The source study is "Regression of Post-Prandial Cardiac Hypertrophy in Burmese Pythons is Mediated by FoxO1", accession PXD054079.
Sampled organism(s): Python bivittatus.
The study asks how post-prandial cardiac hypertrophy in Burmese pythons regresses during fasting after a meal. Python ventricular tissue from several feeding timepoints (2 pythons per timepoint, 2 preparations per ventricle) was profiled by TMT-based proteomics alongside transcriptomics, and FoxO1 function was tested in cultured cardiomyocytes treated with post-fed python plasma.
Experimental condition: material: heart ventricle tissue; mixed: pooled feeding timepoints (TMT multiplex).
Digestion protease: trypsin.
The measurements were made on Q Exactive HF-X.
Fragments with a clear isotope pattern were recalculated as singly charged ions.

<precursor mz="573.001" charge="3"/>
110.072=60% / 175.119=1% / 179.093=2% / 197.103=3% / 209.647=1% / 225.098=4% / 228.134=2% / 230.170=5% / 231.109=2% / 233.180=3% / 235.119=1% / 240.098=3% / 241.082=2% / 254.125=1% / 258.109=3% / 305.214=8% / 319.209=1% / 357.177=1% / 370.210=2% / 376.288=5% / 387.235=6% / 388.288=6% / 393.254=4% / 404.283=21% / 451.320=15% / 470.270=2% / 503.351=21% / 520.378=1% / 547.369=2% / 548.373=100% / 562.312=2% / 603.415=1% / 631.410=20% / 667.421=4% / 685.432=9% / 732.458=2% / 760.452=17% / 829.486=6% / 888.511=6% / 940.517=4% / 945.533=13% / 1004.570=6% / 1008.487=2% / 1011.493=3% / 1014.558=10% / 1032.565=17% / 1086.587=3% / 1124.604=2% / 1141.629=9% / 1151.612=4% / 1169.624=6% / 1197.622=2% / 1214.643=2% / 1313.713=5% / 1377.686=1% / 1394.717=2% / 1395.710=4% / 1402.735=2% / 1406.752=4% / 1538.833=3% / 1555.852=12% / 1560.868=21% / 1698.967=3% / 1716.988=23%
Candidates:
#1 (+304.21)-VVQEQGSHPK(+304.21) (99%)
Mods: a TMTpro tag on the N-terminus and a TMTpro tag on K10; Molecular formula: C63[13C]14H127N17[15N]4O22; Calculated mass: 1715.9816 Da; Intensity explained: 81%; Cleavages seen: 9 of 9; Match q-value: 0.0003; Protein's organism: Python bivittatus; Order taken from the database: none
Peak identities:
y2 548.373
imm H 110.072
parent 1716.988
b2 503.351
b1 404.283
b3 631.410
b4 760.452
b7 1032.565
y1 451.320
b6 945.533
b7-H2O 1014.558
a8 1141.629
y3 685.432
whole tag 305.214
b5 888.511
b8 1169.624
a7 1004.570
y5 829.486
y9 1313.713
a1 376.288
y3-H2O 667.421
y6-NH3 940.517
b8-H2O 1151.612
internal-SH 225.098
internal-SH-CO 197.103
y7 1086.587
internal-QE-H2O 240.098
internal-QE 258.109
a4 732.458
y8-NH3 1197.622
y8 1214.643
y6-H2O++ 470.270
internal-VQ 228.134
internal-HP 235.119
a3 603.415
internal-VQE 357.177